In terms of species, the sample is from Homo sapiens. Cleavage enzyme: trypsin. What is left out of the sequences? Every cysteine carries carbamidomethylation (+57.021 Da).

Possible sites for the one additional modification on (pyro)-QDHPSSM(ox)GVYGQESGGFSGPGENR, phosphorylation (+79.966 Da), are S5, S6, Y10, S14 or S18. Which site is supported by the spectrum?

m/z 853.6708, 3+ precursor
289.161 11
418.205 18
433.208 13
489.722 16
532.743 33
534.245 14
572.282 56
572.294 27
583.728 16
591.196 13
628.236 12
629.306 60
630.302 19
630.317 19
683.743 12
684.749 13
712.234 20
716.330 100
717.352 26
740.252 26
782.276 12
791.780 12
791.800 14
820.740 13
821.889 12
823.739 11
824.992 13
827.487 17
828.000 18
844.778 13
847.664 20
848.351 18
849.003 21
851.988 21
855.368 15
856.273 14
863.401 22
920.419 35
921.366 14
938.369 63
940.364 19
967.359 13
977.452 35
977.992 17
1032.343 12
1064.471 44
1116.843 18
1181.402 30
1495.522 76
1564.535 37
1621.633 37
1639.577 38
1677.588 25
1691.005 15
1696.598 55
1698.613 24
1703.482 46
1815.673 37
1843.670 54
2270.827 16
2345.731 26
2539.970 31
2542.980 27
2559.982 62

Y10 accounts for b7 at 782.276, b9 at 938.369 and y15 at 1621.633, which S6 cannot do. y11^2+ at 532.743, y11 at 1064.471 and b13 at 1495.522: consistent with Y10, not with S14. Compatible with b7 at 782.276, b9 at 938.369 and y15 at 1621.633: Y10. Not compatible: S5. With the modification at Y10, the peptide reads (pyro)-QDHPSSM(ox)GVY(ph)GQESGGFSGPGENR.

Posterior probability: 98%
Marked peaks: 289.161 y2, 418.205 y3, 572.282 y5, 629.306 y6, 716.330 y7, 863.401 y8, 920.419 y9, 977.452 y10, 1064.471 y11, 532.743 y11^2+, 1621.633 y15, 782.276 b7, 938.369 b9, 1181.402 b10, 591.196 b10^2+, 683.743 b12^2+, 1495.522 b13, 791.780 b14^2+, 1639.577 b15, 1696.598 b16, 1843.670 b17, 2270.827 b22, 1564.535 b14-18, 1815.673 a17, 847.664 prec-18^3+